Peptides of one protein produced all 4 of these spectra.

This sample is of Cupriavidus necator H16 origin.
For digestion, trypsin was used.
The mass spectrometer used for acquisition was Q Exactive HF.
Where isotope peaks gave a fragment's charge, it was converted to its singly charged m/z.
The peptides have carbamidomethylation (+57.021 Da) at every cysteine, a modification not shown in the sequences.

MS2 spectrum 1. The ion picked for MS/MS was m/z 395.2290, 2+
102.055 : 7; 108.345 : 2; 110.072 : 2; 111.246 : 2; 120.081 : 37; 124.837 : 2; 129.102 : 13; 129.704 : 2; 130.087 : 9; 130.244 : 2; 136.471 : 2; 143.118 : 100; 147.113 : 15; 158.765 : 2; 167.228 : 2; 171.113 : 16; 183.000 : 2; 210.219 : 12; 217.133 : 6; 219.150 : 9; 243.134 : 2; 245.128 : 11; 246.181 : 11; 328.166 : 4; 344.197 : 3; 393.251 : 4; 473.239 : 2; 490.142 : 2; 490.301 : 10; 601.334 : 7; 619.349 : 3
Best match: GIEPFVK
Confidence in the match: 99%
Peak assignments: 147.113 [y1]; 246.181 [y2]; 393.251 [y3]; 490.301 [y4]; 619.349 [y5]; 171.113 [b2]; 129.102 [y1-18]; 130.087 [y1-17]; 601.334 [y5-18]; 143.118 [a2]; 217.133 [PF-28 internal]; 243.134 [IE internal]; 245.128 [PF internal]; 344.197 [PFV internal]; 473.239 [EPFV internal]; 102.055 [imm. E]; 120.081 [imm. F]

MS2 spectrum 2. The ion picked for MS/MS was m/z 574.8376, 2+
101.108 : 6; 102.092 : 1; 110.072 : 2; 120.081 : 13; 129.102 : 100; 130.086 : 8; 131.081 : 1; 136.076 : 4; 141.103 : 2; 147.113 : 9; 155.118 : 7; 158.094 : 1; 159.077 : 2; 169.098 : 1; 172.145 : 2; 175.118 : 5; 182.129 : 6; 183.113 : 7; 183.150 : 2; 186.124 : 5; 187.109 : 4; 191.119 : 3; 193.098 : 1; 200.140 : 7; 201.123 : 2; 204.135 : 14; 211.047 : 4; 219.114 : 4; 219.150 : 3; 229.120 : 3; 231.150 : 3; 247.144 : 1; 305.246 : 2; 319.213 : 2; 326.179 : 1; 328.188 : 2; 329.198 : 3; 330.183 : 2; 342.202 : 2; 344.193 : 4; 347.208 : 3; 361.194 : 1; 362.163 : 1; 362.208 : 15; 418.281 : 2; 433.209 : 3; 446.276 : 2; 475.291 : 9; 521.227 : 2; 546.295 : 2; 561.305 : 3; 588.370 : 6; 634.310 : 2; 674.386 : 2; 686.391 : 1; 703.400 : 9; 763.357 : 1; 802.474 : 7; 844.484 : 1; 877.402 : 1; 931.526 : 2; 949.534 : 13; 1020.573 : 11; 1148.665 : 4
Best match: KAFVDLLGTGK
Confidence in the match: 99%
Peak assignments: 147.113 [y1]; 204.135 [y2]; 362.208 [y4]; 475.291 [y5]; 588.370 [y6]; 703.400 [y7]; 802.474 [y8]; 949.534 [y9]; 1020.573 [y10]; 200.140 [b2]; 347.208 [b3]; 446.276 [b4]; 561.305 [b5]; 674.386 [b6]; 844.484 [b8]; 129.102 [y1-18]; 130.086 [y1-17]; 186.124 [y2-18]; 187.109 [y2-17]; 344.193 [y4-18]; 931.526 [y9-18]; 182.129 [b2-18]; 183.113 [b2-17]; 329.198 [b3-18]; 330.183 [b3-17]; 101.108 [a1]; 172.145 [a2]; 319.213 [a3]; 418.281 [a4]; 1148.665 [parent]; 131.081 [GT-28 internal]; 159.077 [GT internal]; 191.119 [AF-28 internal]; 201.123 [DL-28 internal]; 219.114 [AF internal]; 219.150 [FV-28 internal]; 229.120 [DL internal]; 247.144 [FV internal]; 328.188 [VDL internal]; 342.202 [DLL internal]; 433.209 [AFVD internal]; 120.081 [imm. F]

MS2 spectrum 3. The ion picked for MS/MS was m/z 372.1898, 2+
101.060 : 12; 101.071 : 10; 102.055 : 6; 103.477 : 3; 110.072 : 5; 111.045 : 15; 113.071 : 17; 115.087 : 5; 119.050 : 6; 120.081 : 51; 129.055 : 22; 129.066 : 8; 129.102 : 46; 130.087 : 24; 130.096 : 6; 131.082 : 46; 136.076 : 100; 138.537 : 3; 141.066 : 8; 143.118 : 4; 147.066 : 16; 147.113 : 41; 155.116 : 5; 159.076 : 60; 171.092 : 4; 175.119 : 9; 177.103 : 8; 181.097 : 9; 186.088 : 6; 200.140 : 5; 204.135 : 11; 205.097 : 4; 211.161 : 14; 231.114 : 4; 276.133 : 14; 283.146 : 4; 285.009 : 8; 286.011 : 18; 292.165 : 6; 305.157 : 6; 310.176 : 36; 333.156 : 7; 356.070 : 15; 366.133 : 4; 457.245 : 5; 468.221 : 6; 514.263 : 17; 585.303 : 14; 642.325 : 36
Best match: TGAGFYK
Confidence in the match: 99%
Peak assignments: 147.113 [y1]; 310.176 [y2]; 457.245 [y3]; 514.263 [y4]; 585.303 [y5]; 642.325 [y6]; 159.076 [b2]; 129.102 [y1-18]; 130.087 [y1-17]; 292.165 [y2-18]; 141.066 [b2-18]; 131.082 [a2]; 101.071 [GA-28 internal]; 129.066 [GA internal]; 177.103 [GF-28 internal]; 186.088 [GAG internal]; 205.097 [GF internal]; 276.133 [AGF internal]; 333.156 [GAGF internal]; 120.081 [imm. F]; 136.076 [imm. Y]

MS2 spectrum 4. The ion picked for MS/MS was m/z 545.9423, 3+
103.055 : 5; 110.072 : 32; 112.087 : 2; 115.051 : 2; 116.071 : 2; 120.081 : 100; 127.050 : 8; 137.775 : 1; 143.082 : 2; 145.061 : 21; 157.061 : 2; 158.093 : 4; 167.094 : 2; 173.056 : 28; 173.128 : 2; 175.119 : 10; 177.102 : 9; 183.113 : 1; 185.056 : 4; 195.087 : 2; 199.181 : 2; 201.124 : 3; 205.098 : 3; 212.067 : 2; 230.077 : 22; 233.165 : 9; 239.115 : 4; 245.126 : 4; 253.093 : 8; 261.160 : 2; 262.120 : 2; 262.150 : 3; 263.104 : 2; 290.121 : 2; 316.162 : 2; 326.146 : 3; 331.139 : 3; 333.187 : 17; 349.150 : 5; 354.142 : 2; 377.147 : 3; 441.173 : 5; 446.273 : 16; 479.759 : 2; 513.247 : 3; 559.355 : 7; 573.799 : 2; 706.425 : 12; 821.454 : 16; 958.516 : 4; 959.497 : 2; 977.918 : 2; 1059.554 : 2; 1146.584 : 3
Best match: DGGFISTHDFLIASR
Confidence in the match: 99%
Peak assignments: 175.119 [y1]; 262.150 [y2]; 333.187 [y3]; 167.094 [y3^2]; 446.273 [y4]; 559.355 [y5]; 706.425 [y6]; 821.454 [y7]; 958.516 [y8]; 479.759 [y8^2]; 1059.554 [y9]; 1146.584 [y10]; 573.799 [y10^2]; 173.056 [b2]; 230.077 [b3]; 377.147 [b4]; 158.093 [y1-17]; 245.126 [y2-17]; 316.162 [y3-17]; 212.067 [b3-18]; 145.061 [a2]; 349.150 [a4]; 115.051 [GG internal]; 173.128 [IS-28 internal]; 177.102 [GF-28 internal]; 183.113 [IS-18 internal]; 201.124 [IS internal]; 205.098 [GF internal]; 233.165 [FI-28 internal]; 239.115 [TH internal]; 253.093 [HD internal]; 261.160 [FI internal]; 262.120 [GGF internal]; 263.104 [DF internal]; 326.146 [STH internal]; 354.142 [THD internal]; 441.173 [STHD internal]; 513.247 [HDFL internal]; 110.072 [imm. H]; 112.087 [imm. R-17]; 120.081 [imm. F]

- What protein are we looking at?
  3-hydroxyacyl-CoA dehydrogenase/enoyl-CoA hydratase family protein (H16_A0461, Q0KEG0).

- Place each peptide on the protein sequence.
  TGAGFYK (287-293), GIEPFVK (566-572), DGGFISTHDFLIASR (739-753), KAFVDLLGTGK (780-790).

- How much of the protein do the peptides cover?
  The peptides include 40 of the 807 residues of the protein (5%).